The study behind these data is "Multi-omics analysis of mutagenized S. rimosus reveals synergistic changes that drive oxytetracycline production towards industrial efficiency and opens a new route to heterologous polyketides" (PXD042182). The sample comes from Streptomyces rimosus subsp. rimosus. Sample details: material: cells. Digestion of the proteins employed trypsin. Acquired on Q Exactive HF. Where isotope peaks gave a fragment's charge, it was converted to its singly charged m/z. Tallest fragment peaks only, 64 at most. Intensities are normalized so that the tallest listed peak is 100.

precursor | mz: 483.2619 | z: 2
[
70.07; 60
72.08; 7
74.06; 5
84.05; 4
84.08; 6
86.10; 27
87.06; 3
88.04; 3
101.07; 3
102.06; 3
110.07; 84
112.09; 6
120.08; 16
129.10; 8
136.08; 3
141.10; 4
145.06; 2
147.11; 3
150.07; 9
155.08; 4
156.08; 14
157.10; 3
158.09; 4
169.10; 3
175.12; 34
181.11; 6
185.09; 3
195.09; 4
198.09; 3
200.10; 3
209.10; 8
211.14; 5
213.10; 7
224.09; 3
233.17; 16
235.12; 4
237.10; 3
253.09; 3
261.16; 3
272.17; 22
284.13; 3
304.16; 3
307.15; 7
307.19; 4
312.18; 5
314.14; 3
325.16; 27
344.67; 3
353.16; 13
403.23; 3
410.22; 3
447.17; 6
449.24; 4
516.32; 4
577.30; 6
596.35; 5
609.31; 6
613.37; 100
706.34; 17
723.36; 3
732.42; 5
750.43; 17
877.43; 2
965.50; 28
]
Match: GSAHPLVER
Estimated probability: 0.99
PTMs: none
Molecular formula: C41H68N14O13
Bonds covered: 7 of 8
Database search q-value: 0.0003
Residues whose order the peaks leave open: G1-S2
Peak identities:
- 613.37: y5
- 110.07: H immonium
- 70.07: P immonium
- 175.12: y1
- 86.10: L/I immonium
- 325.16: a4
- 750.43: y6
- 353.16: b4
- 209.10: internal AH
- 72.08: V immonium
- 181.11: internal AH-CO
- 112.09: R-NH3 immonium
- 732.42: y6-H2O
- 596.35: y5-NH3
- 211.14: internal PL
- 516.32: y4
- 307.19: y5 2+
- 235.12: internal HP
- 84.05: E-H2O immonium
- 158.09: y1-NH3
- 198.09: b3-H2O
- 304.16: y2
- 403.23: y3
- 102.06: E immonium
- 145.06: b2